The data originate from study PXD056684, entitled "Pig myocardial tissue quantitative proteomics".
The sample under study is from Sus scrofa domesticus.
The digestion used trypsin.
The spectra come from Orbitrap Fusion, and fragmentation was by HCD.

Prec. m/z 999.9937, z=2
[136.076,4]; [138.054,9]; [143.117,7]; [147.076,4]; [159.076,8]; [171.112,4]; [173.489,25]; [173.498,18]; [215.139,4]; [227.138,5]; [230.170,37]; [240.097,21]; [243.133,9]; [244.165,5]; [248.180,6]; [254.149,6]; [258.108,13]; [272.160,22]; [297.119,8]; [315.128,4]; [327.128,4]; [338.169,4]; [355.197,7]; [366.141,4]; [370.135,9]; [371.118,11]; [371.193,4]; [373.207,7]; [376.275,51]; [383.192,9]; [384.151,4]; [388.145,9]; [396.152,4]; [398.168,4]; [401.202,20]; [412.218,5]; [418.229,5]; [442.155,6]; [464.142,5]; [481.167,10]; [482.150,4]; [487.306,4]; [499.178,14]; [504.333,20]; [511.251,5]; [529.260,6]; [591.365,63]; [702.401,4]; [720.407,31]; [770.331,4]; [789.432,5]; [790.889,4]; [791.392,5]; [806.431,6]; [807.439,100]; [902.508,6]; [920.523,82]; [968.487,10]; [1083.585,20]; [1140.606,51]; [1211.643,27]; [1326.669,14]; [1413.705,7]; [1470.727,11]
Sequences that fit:
1. TGIEQGSDAGYLSESQK(+229.16) (0.99)
Mods: a TMT 6/10/11-plex tag on K17 | Elemental formula: C81[13C]4H136N21[15N]O33 | Share of listed intensity explained: 80% | Cleavages seen: 15 of 16
What each peak is:
136.08  immonium Y
143.12  internal GI-CO
159.08  b2
171.11  internal GI
215.14  internal IE-CO
230.17  tag ion
240.10  internal EQ-H2O
243.13  internal IE
244.17  a3
254.15  b3-H2O
258.11  internal EQ
272.16  b3
297.12  internal EQG-H2O
315.13  internal EQG
371.19  internal IEQ
373.21  a4
376.28  y1
383.19  b4-H2O
388.15  internal QGSD
401.20  b4
487.31  y2-NH3
504.33  y2
511.25  b5-H2O
529.26  b5
591.37  y3
702.40  y4-H2O
720.41  y4
770.33  b8-H2O
789.43  y5-H2O
790.89  y13-H2O^2+
791.39  y13-H2O^2+ M+1
807.44  y5
902.51  y6-H2O
920.52  y6
1083.59  y7
1140.61  y8
1211.64  y9
1326.67  y10
1413.71  y11
1470.73  y12